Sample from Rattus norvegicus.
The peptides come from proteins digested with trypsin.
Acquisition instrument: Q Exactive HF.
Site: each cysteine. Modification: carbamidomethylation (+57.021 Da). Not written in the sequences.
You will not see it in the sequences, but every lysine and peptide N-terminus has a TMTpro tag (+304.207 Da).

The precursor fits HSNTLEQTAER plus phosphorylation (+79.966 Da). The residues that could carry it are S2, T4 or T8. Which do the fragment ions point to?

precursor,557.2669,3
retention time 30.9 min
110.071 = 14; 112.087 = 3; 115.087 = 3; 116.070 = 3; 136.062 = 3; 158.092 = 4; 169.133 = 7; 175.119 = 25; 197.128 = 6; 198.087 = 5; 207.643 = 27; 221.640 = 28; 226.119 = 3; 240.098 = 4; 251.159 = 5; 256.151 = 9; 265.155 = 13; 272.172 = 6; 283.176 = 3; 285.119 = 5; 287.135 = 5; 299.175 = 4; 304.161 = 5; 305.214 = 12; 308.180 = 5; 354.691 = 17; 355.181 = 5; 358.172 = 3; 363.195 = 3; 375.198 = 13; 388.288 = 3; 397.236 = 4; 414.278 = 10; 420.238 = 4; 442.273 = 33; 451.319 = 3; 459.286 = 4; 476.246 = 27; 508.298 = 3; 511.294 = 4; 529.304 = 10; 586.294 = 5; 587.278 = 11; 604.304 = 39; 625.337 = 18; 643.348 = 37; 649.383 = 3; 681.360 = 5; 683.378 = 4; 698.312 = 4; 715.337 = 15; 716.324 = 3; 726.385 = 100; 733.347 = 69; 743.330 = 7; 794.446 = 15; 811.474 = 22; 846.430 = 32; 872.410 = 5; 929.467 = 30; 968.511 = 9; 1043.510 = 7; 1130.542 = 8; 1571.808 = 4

It is T4, and not S2, that fits b2 2+ at 265.155, b2 at 529.304 and b3 at 643.348. T4, not T8, is consistent with y5 at 604.304, y6 at 733.347 and y7 at 846.430. HSNT[Phospho]LEQTAER, modified at T4.

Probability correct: 99%
Fragment assignments: 110.07: imm. H, 112.09: imm. R-NH3, 158.09: y1-NH3, 175.12: y1, 221.64: b1 2+, 256.15: b2-H2O 2+, 265.16: b2 2+, 287.14: y2-NH3, 304.16: y2, 305.21: cleaved tag, 358.17: y3-NH3, 375.20: y3, 414.28: a1, 420.24: b5-H3PO4 2+, 442.27: b1, 476.25: y4, 511.29: b2-H2O, 529.30: b2, 586.29: y5-H2O, 587.28: y5-NH3, 604.30: y5, 625.34: b3-H2O, 643.35: b3, 715.34: y6-H2O, 716.32: y6-NH3, 726.39: b4-H3PO4, 733.35: y6, 846.43: y7, 929.47: y8-H3PO4, 968.51: b6-H3PO4, 1043.51: y9-H3PO4, 1130.54: y10-H3PO4